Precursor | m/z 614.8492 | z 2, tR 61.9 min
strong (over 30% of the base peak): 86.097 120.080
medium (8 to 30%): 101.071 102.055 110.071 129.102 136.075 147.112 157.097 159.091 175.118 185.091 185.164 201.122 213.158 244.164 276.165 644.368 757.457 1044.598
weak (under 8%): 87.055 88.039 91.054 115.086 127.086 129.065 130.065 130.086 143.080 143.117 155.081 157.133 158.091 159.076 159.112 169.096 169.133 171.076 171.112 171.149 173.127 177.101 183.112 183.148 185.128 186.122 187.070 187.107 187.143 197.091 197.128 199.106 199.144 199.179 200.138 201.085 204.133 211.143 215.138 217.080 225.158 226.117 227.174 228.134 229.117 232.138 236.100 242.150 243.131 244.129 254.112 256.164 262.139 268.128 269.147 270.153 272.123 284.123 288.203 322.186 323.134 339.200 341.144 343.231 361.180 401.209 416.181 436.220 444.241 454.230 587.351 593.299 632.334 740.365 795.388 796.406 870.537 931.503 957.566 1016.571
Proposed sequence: SPSSILGLLE[Carbamidomethyl]R, probability 75%; else another sequence or form, probability 25%
Peak annotations:
- 86.097: Imm-L/I
- 157.097: a(2)
- 158.091: y(1)-NH3
- 175.118: y(1)
- 185.091: b(2)
- 244.129: a(3)
- 254.112: b(3)-H2O
- 272.123: b(3)
- 341.144: b(4)-H2O
- 361.180: y(2)
- 454.230: b(5)-H2O
- 587.351: y(4)
- 644.368: y(5)
- 757.457: y(6)
- 870.537: y(7)
- 957.566: y(8)
- 1044.598: y(9)

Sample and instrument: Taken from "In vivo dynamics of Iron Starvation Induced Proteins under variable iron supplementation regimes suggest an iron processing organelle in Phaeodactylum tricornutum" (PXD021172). Species of origin: Phaeodactylum tricornutum. Conditions of this sample: material: cells. Protease for the digest: trypsin. Instrument | Q Exactive Plus.